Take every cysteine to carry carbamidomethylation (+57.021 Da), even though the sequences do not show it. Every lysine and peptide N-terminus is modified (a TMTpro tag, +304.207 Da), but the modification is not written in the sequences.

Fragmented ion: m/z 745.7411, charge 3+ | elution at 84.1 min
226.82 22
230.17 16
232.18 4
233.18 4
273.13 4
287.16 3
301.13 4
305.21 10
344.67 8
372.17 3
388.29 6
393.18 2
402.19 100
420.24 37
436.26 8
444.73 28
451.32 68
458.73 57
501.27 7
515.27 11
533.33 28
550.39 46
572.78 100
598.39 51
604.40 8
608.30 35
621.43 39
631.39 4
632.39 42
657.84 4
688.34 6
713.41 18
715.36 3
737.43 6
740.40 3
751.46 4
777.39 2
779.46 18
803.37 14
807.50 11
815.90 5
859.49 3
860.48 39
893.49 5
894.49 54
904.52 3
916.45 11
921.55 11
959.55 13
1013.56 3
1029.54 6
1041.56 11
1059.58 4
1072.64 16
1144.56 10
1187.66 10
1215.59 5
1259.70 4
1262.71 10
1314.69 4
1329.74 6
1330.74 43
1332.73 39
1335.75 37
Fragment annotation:
ion	m/z
y1	451.32
y2	550.39
y3	621.43
y4	807.50
y5	921.55
b1	436.26
b2²⁺	287.16
b3	688.34
b3²⁺	344.67
b4	803.37
b4²⁺	402.19
b5	916.45
b5²⁺	458.73
b6	1029.54
b6²⁺	515.27
b7	1144.56
b7²⁺	572.78
b8	1215.59
b8²⁺	608.30
b9²⁺	657.84
y3-NH3	604.40
y5-NH3	904.52
b4-H2O²⁺	393.18
int(NW-CO)	273.13
int(NW)	301.13
int(NWA)	372.17
intact tag	305.21
Assignment: MHDDLIDAVNWAVK
Estimated confidence: 99%
Competing matches: none found
Mods: only the fixed ones
Chemical formula: C88[13C]14H161N21[15N]4O28S
Theoretical neutral mass: 2234.2015 Da
Protein match: Dipeptidyl anminopeptidase (Bd2519, Q6MK90)
Organism: Bdellovibrio bacteriovorus

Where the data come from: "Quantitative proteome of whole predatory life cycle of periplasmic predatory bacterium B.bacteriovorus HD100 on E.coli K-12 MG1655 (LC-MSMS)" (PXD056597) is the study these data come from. The sample comes from Bdellovibrio bacteriovorus HD100. Proteolysis: trypsin. The instrument was Orbitrap Fusion Lumos.